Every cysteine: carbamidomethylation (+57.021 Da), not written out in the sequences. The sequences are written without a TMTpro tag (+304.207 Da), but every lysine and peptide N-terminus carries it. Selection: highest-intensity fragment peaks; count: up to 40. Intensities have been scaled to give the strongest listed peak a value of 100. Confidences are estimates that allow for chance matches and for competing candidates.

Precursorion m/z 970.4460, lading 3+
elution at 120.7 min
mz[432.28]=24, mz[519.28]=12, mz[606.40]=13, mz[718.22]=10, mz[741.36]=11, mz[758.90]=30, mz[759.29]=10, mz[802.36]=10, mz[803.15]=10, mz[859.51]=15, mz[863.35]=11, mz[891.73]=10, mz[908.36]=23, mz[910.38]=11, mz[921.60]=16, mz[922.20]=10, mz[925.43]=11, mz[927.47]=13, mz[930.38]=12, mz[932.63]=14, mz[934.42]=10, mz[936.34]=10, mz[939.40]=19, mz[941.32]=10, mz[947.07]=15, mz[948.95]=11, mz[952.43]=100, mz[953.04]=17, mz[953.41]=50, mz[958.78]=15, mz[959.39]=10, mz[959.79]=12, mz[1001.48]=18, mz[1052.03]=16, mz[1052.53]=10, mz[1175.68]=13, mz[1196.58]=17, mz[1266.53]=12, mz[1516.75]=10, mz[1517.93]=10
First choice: QLQEDQENNLQDNQTSNSSPCR (probable, 90%)
PTMs: only the fixed ones
Molecular formula: C108[13C]7H186N36[15N]2O48S
Calculated mass: 2908.3178 Da
Cleavages seen: 8 of 21
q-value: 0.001
From protein: PHD finger protein 3 (PHF3, Q92576)
Location: 1596-1617
Protein's organism: Homo sapiens
Neutral mass: 2908.316 Da
Identified fragments: y3 at 432.28, y4 at 519.28, y5 at 606.40, b10^2 at 758.90, y8 at 908.36, y16^2 at 932.63, b14^2 at 1001.48, b15^2 at 1052.03, b7 at 1175.68, b10 at 1516.75, b10+i at 1517.93

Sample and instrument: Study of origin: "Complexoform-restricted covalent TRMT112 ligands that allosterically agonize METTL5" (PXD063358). The sample originates from Homo sapiens. Ramos cells treated with competitors (50 µM, 3 h) then alkyne probes (10 µM, 1 h); lysate click-conjugated to biotin-azide, streptavidin-enriched, on-bead trypsin digest, TMT labelled, fractionated; C18 nanoLC, Orbitrap MS3-based TMT quantification. Experimental condition: strain: Ramos; material: cells; extract: streptavidin enrichment of probe-labelled proteins (protein-directed ABPP); method: TMT multiplex, MS3, Orbitrap; multiplexed conditions: DMSO or competitors FWG-1A, FWG-1B, FWG-2A, FWG-2B (50 µM, 3 h) followed by alkyne probes FWG-3A, FWG-3B, FWG-4A, FWG-4B (10 µM, 1 h); fraction: 02. The proteins had been digested by trypsin. The spectra were recorded with CID fragmentation. Low-resolution MS/MS; allow 0.5 m/z on fragment masses.